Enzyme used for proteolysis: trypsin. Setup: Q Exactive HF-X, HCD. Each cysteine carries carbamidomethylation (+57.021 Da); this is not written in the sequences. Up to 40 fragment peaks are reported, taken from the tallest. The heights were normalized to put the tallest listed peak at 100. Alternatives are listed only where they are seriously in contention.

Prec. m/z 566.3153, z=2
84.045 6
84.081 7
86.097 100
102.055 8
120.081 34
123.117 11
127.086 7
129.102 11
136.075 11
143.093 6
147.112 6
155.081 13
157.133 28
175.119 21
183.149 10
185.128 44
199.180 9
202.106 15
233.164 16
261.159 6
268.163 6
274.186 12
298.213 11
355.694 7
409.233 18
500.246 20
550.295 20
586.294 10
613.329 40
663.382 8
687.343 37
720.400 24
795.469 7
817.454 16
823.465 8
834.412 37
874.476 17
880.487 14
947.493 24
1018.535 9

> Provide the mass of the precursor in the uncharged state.
1130.616 Da; that is (m/z − 1.00728) times 2.

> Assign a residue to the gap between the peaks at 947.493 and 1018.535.
The step is 71.042; alanine (A) has residue mass 71.037 and matches it.

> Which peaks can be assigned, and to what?
175.119 -> y1 | 586.294 -> y4 | 687.343 -> y5 | 834.412 -> y6 | 947.493 -> y7 | 1018.535 -> y8 | 185.128 -> b2 | 298.213 -> b3 | 157.133 -> a2 | 233.164 -> int. LF-CO | 261.159 -> int. LF | 86.097 -> L/I immonium | 120.081 -> F immonium | 136.075 -> Y immonium

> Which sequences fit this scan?
LALFTTYFR (confidence 99%)

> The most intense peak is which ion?
m/z 86.097 = L/I immonium; the immonium ion of leucine or isoleucine.

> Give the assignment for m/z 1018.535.
The ion y8 accounts for m/z 1018.535: the last 8 residues (ALFTTYFR), charge 1+.